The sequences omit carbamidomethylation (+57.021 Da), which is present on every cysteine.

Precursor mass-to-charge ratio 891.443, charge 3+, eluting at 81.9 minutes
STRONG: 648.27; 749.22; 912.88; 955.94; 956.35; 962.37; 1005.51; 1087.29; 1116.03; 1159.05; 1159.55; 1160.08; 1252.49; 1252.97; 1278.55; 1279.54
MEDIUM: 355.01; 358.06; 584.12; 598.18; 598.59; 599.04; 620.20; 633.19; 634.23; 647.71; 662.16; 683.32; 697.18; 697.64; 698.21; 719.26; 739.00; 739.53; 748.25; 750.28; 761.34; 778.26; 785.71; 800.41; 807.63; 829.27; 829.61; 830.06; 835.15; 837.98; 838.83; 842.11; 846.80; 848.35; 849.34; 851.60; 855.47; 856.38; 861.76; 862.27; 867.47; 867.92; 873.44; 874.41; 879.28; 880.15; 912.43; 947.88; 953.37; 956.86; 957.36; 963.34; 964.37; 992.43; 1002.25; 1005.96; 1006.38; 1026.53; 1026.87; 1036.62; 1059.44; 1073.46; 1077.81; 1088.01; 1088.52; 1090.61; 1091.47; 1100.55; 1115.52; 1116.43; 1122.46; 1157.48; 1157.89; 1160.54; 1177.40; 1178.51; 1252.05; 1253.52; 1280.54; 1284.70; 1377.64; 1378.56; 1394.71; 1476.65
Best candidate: APWSGYVSPLHVVTSQNVEFDGGPK at M+1
Probability correct: 90%
Not ruled out: none in contention
Elemental formula: C122H179N31O37
Share of listed intensity explained: 43%
Cleavages seen: 17 of 24
Observed mass: 2671.307 Da (M+1 peak)
Peaks accounted for:
| m/z | ion |
|---|---|
| 1159.55 | y22(2+) |
| 1278.55 | y12 |
| 962.37 | y9 |
| 956.35 | y18(2+) |
| 1252.49 | y23(2+) |
| 1116.03 | y21(2+) |
| 648.27 | b12(2+) |
| 1279.54 | y12 isotope |
| 749.22 | y7 |
| 1087.29 | y20(2+) |
| 1005.51 | y19(2+) |
| 848.35 | y8 or b8 |
| 912.43 | y17(2+) or b17(2+) |
| 835.15 | y23(3+) |
| 1177.40 | y11 |
| 867.47 | y24(3+) |
| 1377.64 | y13 |
| 750.28 | y7 isotope |
| 1178.51 | y11 isotope |
| 1157.89 | b21(2+) |
| 662.16 | b6 |
| 620.20 | y6 |
| 963.34 | y9 isotope |
| 697.64 | b13(2+) |
| 1090.61 | y10 |
| 739.00 | y14(2+) or b14-18(2+) |
| 761.34 | b7 |
| 355.01 | b3 |
| 807.63 | y15(2+) |
| 1073.46 | y10-17 |
| 634.23 | a6 |
| 1026.53 | b19(2+) |
| 1476.65 | y14 |
| 358.06 | y4 |

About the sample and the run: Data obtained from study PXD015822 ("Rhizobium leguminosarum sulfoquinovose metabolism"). Sample origin: Rhizobium cf. leguminosarum. enzyme=trypsin. Run on LTQ Orbitrap Elite, fragmented with CID. Fragment m/z values are accurate only to about 0.5.